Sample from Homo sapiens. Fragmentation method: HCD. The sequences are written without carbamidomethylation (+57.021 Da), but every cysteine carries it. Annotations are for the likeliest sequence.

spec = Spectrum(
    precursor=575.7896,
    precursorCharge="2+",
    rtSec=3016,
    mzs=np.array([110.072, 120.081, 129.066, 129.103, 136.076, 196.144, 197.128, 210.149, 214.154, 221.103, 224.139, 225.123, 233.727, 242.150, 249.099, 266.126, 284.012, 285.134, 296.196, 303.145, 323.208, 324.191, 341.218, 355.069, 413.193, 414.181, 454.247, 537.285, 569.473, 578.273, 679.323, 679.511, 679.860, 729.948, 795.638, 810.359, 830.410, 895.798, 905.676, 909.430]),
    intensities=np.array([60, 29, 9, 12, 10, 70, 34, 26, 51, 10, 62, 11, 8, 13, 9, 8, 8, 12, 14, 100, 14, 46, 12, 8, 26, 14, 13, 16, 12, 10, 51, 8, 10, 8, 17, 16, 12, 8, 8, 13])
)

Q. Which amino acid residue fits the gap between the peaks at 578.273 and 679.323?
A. The match is threonine (T): gap 101.050, residue mass 101.048.

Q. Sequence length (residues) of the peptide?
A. The peptide has 9 residues.

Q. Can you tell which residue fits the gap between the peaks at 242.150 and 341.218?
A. The gap amounts to 99.068; the matching residue is valine (V) at residue mass 99.068.

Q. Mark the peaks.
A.
303.145 → y2
578.273 → y4
679.323 → y5
810.359 → y6
909.430 → y7
242.150 → b2
341.218 → b3
285.134 → y2-H2O
413.193 → y3-H2O
414.181 → y3-NH3
224.139 → b2-H2O
225.123 → b2-NH3
323.208 → b3-H2O
324.191 → b3-NH3
454.247 → b4-H2O
214.154 → a2
266.126 → internal QH
110.072 → imm H
120.081 → imm F

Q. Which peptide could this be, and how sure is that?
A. QLVMTFQHF
Assignment confidence: 99%